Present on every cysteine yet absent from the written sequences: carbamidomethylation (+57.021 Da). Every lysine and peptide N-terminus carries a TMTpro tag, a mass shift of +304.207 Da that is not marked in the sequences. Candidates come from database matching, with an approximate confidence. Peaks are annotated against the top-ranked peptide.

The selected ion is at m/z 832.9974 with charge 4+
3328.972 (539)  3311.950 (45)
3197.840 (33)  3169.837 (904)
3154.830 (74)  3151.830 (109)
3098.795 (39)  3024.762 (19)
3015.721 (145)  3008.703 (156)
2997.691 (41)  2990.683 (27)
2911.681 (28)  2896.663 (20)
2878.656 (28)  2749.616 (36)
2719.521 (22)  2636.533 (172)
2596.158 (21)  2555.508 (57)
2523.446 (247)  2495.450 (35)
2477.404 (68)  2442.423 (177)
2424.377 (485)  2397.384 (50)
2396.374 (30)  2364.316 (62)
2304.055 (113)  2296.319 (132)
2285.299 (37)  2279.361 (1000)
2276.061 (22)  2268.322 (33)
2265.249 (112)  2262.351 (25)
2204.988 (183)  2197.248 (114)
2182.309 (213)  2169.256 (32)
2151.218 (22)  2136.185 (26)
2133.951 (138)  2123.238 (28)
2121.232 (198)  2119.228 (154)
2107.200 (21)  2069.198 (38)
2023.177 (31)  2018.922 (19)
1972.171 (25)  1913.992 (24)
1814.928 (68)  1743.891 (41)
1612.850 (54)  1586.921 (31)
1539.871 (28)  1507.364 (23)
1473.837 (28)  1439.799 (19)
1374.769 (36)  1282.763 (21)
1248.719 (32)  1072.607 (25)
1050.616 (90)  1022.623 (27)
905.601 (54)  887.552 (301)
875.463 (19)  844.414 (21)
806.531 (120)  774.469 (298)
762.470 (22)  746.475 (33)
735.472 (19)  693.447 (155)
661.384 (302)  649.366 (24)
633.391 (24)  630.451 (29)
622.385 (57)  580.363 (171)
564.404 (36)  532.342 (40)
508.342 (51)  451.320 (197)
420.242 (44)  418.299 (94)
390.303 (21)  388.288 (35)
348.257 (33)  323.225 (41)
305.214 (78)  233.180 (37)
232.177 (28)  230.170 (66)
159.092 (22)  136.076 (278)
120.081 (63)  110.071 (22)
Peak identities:
451.320,y1 +K
580.363,y2 +E
693.447,y3 +I
806.531,y4 +L
905.601,y5 +V
1539.871,y10
1972.171,y11 +K
2182.309,y13 +PL
2279.361,y14 +P
2442.423,y15 +Y
2555.508,y16 +L
2911.681,y19 +NEI
418.299,b1 +L
532.342,b2 +N
661.384,b3 +E
774.469,b4 +I
887.552,b5 +L
1050.616,b6 +Y
2069.198,b12
2197.248,b13 +Q
2296.319,b14 +V
2424.377,b15 +Q
2523.446,b16 +V
2636.533,b17 +L
2749.616,b18 +I
2878.656,b19 +E
622.385,y8-NH3^2
2262.351,y14-NH3
390.303,a1
633.391,a3
746.475,a4
1022.623,a6
2169.256,a13
2268.322,a14
2396.374,a15
2495.450,a16
3328.972,precursor
136.076,imm(Y)
305.214,intact tag
2397.384,a15+i
Rank 1: LNEILYPPLKQEQVQVLIEK with a sodium ion in place of a proton (+21.982 Da); the site is not settled
Confidence: good
From protein: 1-phosphatidylinositol 4,5-bisphosphate phosphodiesterase beta-1 (Plcb1, P10687)
Residues: 258-277
Organism: Rattus norvegicus

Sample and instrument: The biological material was derived from Rattus norvegicus. Sample details: material: hippocampus; time: aged (70 weeks old at start); tmt mix: ethanol gavage and water gavage rats; fraction: 14. The protein sample was treated with trypsin for digestion. Acquisition instrument: Q Exactive HF.